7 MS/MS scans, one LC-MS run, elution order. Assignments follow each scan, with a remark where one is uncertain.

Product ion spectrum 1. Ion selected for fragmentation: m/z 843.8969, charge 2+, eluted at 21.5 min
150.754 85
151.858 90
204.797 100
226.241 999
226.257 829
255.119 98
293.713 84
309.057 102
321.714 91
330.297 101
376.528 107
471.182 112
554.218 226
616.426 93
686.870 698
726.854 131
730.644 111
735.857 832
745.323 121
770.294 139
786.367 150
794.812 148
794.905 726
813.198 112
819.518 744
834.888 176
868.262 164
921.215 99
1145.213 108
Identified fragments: {"y13²⁺": 735.857, "y7": 819.518, "precursor-H3PO4²⁺": 794.905, "y13-H3PO4²⁺": 686.870, "b6-H3PO4": 554.218, "precursor-H2O²⁺": 834.888, "b8": 868.262, "b14²⁺": 786.367, "b8-H3PO4": 770.294, "y13-H2O²⁺": 726.854}
Candidate sequences:
- SEPGNS[+79.9663]DTPPKRPKP, 45%
- SEPGNSDT[+79.9663]PPKRPKP, 45%
Protein match: SART-1 family protein DOT2 (DOT2, Q9LFE0); Location: 806-820; Observed mass: 1685.779 Da

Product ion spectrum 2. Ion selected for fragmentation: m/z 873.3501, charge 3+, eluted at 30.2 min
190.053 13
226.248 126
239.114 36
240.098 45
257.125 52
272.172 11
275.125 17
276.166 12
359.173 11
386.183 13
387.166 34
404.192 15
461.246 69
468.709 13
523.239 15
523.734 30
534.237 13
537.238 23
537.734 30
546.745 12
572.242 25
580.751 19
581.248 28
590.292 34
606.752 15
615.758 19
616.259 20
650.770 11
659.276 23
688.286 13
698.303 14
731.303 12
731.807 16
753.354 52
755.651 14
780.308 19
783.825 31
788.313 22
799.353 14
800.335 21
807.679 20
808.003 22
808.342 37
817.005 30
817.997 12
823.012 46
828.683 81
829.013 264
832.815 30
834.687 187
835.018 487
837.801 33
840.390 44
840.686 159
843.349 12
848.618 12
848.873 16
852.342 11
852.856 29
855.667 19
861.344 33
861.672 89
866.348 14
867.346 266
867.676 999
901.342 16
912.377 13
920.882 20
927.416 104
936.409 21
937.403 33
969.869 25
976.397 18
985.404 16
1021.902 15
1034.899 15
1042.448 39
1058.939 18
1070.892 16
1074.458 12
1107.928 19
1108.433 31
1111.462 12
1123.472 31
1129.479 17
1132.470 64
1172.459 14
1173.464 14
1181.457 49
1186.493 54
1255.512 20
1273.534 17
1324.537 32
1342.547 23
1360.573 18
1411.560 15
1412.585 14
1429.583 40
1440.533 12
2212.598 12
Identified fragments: {"precursor-NH3³⁺": 867.676, "precursor-H2O³⁺": 867.346, "precursor-H3PO4³⁺": 840.686, "y8": 927.416, "y4": 461.246, "y20-H3PO4²⁺": 1132.470, "y11": 1186.493, "y6": 753.354, "b2": 257.125, "y20²⁺": 1181.457, "b2-NH3": 240.098, "y7": 840.390, "y14-H3PO4": 1429.583, "y9": 1042.448, "b2-H2O": 239.114, "b3-NH3": 387.166, "y5": 590.292, "b14-NH3²⁺": 837.801, "b7-NH3": 937.403, "y15-H3PO4²⁺": 783.825, "b19²⁺ isotope": 1108.433, "y15²⁺": 832.815, "b8-NH3²⁺": 537.734, "y17²⁺": 969.869, "y13-H2O": 1342.547, "b8-H2O²⁺": 537.238, "b6-NH3": 800.335, "b7-H2O": 936.409, "y12-H2O": 1255.512, "y17-H3PO4²⁺": 920.882, "b9-H3PO4²⁺": 580.751, "b19²⁺": 1107.928, "b19-H3PO4²⁺": 1058.939, "y13": 1360.573, "int. HH": 275.125, "y10": 1129.479, "y12": 1273.534, "y16²⁺": 901.342, "b18-NH3²⁺": 1070.892, "y18-H3PO4²⁺": 985.404, "b3": 404.192, "b6-H2O": 799.353, "b21-H3PO4²⁺": 1173.464, "y20-H2O²⁺": 1172.459, "b3-H2O": 386.183, "b4-NH3": 534.237, "b7-H2O²⁺": 468.709, "b8-NH3": 1074.458, "y2": 276.166, "y10-H2O": 1111.462, "y16-H3PO4²⁺": 852.342}
Candidate sequences:
- QQFFEHHHS[+79.9663]SSGSDSSYEGQTR, 60%
- QQFFEHHHSS[+79.9663]SGSDSSYEGQTR, 25%
- QQFFEHHHSSS[+79.9663]GSDSSYEGQTR, 10%
Observed mass: 2617.028 Da

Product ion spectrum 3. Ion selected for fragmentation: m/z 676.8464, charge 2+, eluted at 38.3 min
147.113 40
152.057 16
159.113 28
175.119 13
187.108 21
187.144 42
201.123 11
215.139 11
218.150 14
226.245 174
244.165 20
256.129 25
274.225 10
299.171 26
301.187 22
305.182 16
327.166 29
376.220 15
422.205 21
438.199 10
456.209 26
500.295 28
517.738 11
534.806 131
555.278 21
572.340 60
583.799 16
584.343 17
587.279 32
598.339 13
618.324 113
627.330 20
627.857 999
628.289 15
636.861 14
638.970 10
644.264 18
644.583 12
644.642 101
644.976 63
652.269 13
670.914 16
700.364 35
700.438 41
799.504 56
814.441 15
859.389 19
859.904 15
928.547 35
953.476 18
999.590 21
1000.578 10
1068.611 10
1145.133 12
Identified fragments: {"precursor-H3PO4²⁺": 627.857, "y11-H3PO4²⁺": 534.806, "y6": 572.340, "y8": 799.504, "y7": 700.438, "y1": 147.113, "y9": 928.547, "b4-H3PO4": 327.166, "a2": 159.113, "y10²⁺": 500.295, "b5-H3PO4": 456.209, "b3-H3PO4": 256.129, "y10": 999.590, "b6-H3PO4": 555.278, "b2": 187.108, "y12-H3PO4²⁺": 584.343, "y11²⁺": 583.799, "y3": 305.182, "y4": 376.220, "y2": 218.150, "y2-NH3": 201.123, "y11-H3PO4": 1068.611}
Candidate sequences:
- SVS[+79.9663]AEVKPVASAK, 99%
Chemical formula: C55H98N15O22P; Intensity explained: 64%; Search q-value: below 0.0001; Observed mass: 1351.678 Da

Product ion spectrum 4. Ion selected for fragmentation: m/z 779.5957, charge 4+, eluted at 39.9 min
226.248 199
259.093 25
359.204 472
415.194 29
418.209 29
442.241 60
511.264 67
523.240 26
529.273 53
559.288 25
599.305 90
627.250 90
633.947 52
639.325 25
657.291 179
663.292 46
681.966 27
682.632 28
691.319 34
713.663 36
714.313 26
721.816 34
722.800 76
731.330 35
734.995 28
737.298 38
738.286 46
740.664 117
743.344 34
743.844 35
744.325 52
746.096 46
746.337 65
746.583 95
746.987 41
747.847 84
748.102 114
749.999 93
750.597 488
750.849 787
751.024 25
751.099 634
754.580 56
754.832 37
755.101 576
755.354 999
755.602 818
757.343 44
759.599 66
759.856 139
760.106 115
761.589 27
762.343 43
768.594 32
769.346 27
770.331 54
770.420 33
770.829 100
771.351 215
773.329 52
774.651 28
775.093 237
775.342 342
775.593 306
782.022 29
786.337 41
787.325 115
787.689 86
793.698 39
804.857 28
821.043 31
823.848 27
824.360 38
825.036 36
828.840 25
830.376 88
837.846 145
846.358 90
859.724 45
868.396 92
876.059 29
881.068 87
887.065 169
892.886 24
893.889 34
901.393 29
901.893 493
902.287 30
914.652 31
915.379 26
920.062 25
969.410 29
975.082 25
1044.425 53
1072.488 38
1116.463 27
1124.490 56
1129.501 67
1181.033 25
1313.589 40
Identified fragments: {"precursor-H3PO4⁴⁺ isotope": 755.354, "precursor-H3PO4⁴⁺ 2nd isotope": 755.602, "precursor-H3PO4⁴⁺": 755.101, "b15²⁺": 901.893, "y3": 359.204, "precursor-NH3⁴⁺": 775.342, "precursor-NH3⁴⁺ isotope": 775.593, "precursor-H2O⁴⁺": 775.093, "b6": 657.291, "b14²⁺": 837.846, "b13²⁺": 787.325, "b20³⁺": 749.999, "y7": 868.396, "y5": 627.250, "b22³⁺": 830.376, "b21³⁺": 787.689, "b12²⁺": 722.800, "y10": 1129.501, "y4-H3PO4": 442.241, "b20²⁺": 1124.490, "y5-H3PO4": 529.273, "b9": 1044.425, "b16³⁺": 633.947, "y6-NH3": 738.286, "b7": 786.337, "y12": 1313.589, "y9": 1072.488, "y6-H2O": 737.298, "y18³⁺": 691.319, "y7-H3PO4": 770.420, "b3": 415.194, "b18³⁺": 681.966, "b8": 915.379, "int. PSGGFL": 559.288, "b21²⁺": 1181.033, "b14-H2O²⁺": 828.840, "b15-H2O²⁺": 892.886}
Candidate sequences:
- REEGGQEEEERDETKPSGGFLQST[+79.9663]PSR, 90%
- REEGGQEEEERDETKPSGGFLQS[+79.9663]TPSR, 5%
Chemical formula: C123H196N39O54P; Intensity explained: 53%; Observed mass: 3114.354 Da

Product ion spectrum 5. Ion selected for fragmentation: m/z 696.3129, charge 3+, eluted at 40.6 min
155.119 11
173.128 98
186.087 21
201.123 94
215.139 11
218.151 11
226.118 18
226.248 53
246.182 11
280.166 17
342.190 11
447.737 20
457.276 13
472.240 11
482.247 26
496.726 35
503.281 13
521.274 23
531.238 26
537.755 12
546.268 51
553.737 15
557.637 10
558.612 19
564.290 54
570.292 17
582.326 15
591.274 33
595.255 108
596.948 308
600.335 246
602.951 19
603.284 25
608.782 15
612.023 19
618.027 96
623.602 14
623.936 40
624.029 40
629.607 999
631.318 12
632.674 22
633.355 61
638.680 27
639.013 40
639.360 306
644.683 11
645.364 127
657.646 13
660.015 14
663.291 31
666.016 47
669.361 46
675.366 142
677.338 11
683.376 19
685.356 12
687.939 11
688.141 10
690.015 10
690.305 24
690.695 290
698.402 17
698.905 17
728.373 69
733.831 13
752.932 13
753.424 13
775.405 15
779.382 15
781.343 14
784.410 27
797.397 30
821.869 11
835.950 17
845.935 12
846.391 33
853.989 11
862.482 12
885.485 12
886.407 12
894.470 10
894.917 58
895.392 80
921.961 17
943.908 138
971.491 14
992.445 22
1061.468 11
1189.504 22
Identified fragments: {"y16³⁺": 629.607, "y6": 600.335, "y16²⁺": 943.908, "a2": 173.128, "b2": 201.123, "y8": 895.392, "int. PPQYNK": 728.373, "y16-H3PO4²⁺": 894.917, "y9²⁺": 496.726, "y15-H3PO4²⁺": 846.391, "y17³⁺": 663.291, "y10-H3PO4²⁺": 531.238, "precursor-H2O³⁺": 690.305, "y9": 992.445, "y9-H3PO4²⁺": 447.737, "y7-H3PO4": 683.376, "b3-H2O": 280.166, "y6-H2O": 582.326, "y7": 781.343, "y5": 503.281, "y13-H3PO4²⁺": 733.831, "int. PQYNK": 631.318, "b16-H3PO4²⁺": 886.407, "y10-H3PO4": 1061.468, "y2": 218.151, "y7-H3PO4²⁺": 342.190, "y9-H3PO4": 894.470}
Candidate sequences:
- VTPPQYNKS[+79.9663]PNT[+79.9663]PPTSAK, 98%
Chemical formula: C85H137N23O34P2; Intensity explained: 45%; Observed mass: 2085.917 Da

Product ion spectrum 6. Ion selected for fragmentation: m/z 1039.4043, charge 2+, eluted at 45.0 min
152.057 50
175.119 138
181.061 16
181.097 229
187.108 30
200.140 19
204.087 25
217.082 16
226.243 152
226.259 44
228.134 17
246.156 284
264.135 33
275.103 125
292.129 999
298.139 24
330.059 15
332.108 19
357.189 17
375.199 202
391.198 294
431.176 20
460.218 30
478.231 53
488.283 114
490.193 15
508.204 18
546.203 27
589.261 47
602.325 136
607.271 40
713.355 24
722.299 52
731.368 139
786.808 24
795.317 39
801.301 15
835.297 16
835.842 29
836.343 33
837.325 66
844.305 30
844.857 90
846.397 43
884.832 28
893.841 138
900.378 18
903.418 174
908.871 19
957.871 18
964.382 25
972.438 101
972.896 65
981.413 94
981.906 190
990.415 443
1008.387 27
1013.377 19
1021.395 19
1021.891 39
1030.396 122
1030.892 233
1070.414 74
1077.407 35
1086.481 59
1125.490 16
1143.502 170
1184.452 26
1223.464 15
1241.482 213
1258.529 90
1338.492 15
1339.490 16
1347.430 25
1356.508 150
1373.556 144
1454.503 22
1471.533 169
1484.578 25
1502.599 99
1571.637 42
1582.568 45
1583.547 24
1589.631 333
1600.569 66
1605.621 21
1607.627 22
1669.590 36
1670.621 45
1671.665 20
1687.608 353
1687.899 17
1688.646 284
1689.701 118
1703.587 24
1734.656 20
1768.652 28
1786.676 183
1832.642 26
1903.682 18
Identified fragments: {"b2": 292.129, "precursor-H3PO4²⁺": 990.415, "y15": 1687.608, "y15-H3PO4": 1589.631, "b3": 391.198, "y2": 246.156, "precursor-NH3²⁺": 1030.892, "y11": 1241.482, "y3": 375.199, "y16": 1786.676, "y8": 903.418, "y11-H3PO4": 1143.502, "y13": 1471.533, "y12": 1356.508, "y13-H3PO4": 1373.556, "y6": 731.368, "y1": 175.119, "y16²⁺": 893.841, "y5": 602.325, "b2-NH3": 275.103, "precursor-H2O²⁺": 1030.396, "y4": 488.283, "y9-H3PO4": 972.438, "y14-H3PO4": 1502.599, "y12-H3PO4": 1258.529, "y16-H3PO4²⁺": 844.857, "y9": 1070.414, "b7": 837.325, "y14": 1600.569, "y10-H3PO4": 1086.481, "b4": 478.231, "b6": 722.299, "b5-H2O": 589.261, "y14-H2O": 1582.568, "y7": 846.397, "b5": 607.271, "y15-H3PO4²⁺": 795.317, "y15-H2O": 1669.590, "b10-H3PO4": 1077.407, "a2": 264.135, "int. VS": 187.108, "y15²⁺": 844.305, "b4-H2O": 460.218, "y16-H2O": 1768.652, "y16-H2O²⁺": 884.832, "b9": 1008.387, "b16": 1832.642, "y10": 1184.452, "b12": 1347.430, "y6-H2O": 713.355, "y14-NH3": 1583.547, "y13-NH3": 1454.503, "b15-H3PO4": 1605.621, "int. VSED": 431.176, "int. QV-CO": 200.140, "int. SED": 332.108, "b17": 1903.682, "y17²⁺": 957.871, "y3-H2O": 357.189, "int. QV": 228.134, "int. SE": 217.082, "y12-NH3": 1339.490, "y15-H2O²⁺": 835.297, "y12-H2O": 1338.492, "y11-H2O": 1223.464}
Candidate sequences:
- YQVSEDDGNS[+79.9663]GDENLEAR, 99%
Chemical formula: C79H121N24O40P; Intensity explained: 79%; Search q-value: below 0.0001; Observed mass: 2076.794 Da

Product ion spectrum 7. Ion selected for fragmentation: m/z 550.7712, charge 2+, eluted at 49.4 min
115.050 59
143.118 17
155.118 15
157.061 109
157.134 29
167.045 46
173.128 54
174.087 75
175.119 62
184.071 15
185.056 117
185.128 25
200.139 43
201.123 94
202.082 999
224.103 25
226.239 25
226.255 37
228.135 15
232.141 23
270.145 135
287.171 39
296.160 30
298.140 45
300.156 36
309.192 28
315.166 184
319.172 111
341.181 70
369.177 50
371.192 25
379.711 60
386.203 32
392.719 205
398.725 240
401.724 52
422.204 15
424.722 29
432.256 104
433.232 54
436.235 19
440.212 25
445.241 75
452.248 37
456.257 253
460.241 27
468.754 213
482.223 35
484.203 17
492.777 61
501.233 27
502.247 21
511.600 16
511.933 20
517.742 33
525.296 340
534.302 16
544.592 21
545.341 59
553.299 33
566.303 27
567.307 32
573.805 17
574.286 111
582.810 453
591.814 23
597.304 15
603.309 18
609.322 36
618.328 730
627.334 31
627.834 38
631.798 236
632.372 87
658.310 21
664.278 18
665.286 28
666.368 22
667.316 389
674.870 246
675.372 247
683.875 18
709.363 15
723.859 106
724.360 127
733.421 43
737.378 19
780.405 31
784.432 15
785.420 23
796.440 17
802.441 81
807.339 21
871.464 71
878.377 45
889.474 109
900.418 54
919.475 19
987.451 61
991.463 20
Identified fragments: {"b3-H3PO4": 270.145, "y3": 319.172, "y9-H3PO4": 889.474, "y4": 432.256, "b2": 201.123, "y6": 632.372, "y8-H3PO4": 802.441, "y9-H3PO4²⁺": 445.241, "y1": 175.119, "y9": 987.451, "y5": 545.341, "y8": 900.418, "a2": 173.128, "y8-H3PO4²⁺": 401.724, "y7": 733.421, "b4-H3PO4": 371.192, "y2": 232.141}
Candidate sequences:
- ISS[+79.9663]TSLISGR, 90%
Chemical formula: C42H78N13O19P; Intensity explained: 14%; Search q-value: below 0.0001; Observed mass: 1099.528 Da

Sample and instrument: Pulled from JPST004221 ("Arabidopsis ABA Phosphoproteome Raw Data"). Organism of origin: Arabidopsis thaliana. The sample: strain: Col-0; genotype: wild type; material: root; treatment: abscisic acid (ABA); dose: 50 µM; time: 0 min; extract: phosphopeptide enrichment (HAMMOC). The sample was digested using trypsin. Instrument and fragmentation method: Q Exactive, HCD.